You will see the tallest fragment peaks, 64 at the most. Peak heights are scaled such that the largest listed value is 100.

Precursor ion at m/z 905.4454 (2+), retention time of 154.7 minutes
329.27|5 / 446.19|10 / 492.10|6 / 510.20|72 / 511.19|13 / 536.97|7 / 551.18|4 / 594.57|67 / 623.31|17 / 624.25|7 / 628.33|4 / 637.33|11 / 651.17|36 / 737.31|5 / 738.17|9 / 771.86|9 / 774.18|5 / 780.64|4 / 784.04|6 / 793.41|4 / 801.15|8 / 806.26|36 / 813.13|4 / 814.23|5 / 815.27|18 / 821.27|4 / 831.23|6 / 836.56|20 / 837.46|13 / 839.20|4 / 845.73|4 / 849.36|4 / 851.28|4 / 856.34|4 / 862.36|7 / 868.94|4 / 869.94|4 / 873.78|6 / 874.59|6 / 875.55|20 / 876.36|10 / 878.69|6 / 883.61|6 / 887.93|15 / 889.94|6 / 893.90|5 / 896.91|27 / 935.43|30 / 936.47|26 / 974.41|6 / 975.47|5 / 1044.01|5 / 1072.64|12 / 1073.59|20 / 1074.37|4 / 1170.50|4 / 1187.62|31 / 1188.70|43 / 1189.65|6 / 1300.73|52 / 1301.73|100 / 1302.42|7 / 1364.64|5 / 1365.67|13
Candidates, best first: {"(tmt)-TDGSFVVHDIPSGSY": "99%"}
Modifications: a TMT 6/10/11-plex tag on the N-terminus
Chemical formula: C78[13C]4H121N18[15N]O27
Monoisotopic mass: 1808.8784 Da
Specificity: one end was not made by the enzyme
Peak annotations: b2 446.19; y5 510.20; y5 M+1 511.19; b9^2 594.57; y6 623.31; y6 M+1 624.25; b10^2 651.17; b5 737.31; y7 738.17; b6 836.56; b6 M+1 837.46; y8 875.55; y8 M+1 876.36; b7 935.43; y9 974.41; y9 M+1 975.47; b8 1072.64; y10 1073.59; b9 1187.62; b10 1300.73; y13 1364.64

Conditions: Sampled organism(s): Rattus norvegicus. Sample details: strain: Han Wistar (RjHan:WI); time: 12 weeks on diet; diet: CDAA and CSAA animals mixed in one TMT plex. Proteins were subjected to digestion with trypsin. Tandem mass spectra were obtained on Orbitrap Fusion Lumos by means of CID fragmentation. MS2 resolution: low (0.5 m/z tolerance).